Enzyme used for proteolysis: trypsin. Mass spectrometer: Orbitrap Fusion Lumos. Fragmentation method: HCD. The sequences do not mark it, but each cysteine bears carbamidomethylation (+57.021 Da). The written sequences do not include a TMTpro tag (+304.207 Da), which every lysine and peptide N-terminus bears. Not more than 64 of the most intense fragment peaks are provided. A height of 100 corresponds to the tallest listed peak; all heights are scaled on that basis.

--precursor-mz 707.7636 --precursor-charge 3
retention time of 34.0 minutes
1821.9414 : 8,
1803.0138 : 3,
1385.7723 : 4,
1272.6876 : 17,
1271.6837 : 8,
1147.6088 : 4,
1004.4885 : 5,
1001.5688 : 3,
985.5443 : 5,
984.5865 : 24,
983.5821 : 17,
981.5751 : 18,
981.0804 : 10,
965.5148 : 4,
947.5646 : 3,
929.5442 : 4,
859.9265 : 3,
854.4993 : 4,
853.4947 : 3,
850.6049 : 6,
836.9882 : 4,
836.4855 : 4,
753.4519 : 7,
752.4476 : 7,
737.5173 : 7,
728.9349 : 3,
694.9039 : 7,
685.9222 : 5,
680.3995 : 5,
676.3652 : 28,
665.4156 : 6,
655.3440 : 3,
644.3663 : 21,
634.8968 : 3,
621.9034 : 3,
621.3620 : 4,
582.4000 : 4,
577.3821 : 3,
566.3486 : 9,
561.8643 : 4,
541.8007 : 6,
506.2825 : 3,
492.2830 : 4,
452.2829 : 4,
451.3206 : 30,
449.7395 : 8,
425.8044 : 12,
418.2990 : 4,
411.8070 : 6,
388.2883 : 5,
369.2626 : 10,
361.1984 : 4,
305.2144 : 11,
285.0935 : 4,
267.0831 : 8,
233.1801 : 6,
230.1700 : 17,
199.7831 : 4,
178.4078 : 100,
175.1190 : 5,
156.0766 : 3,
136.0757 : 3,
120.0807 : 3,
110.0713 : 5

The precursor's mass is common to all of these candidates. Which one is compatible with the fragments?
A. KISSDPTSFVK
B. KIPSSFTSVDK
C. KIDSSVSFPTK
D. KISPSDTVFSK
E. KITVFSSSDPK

Answer: B (KIPSSFTSVDK).

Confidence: confident
Matched peaks: 451.3206 (y(1) +K); 566.3486 (y(2) +D); 665.4156 (y(3) +V); 752.4476 (y(4) +S); 853.4947 (y(5) +T); 1271.6837 (y(9)); 737.5173 (b(1) +K); 369.2626 (b(1) 2+); 850.6049 (b(2) +I); 425.8044 (b(2) 2+); 634.8968 (b(6) 2+); 728.9349 (b(8) 2+ +TS); 120.0807 (imm F); 305.2144 (cleaved tag)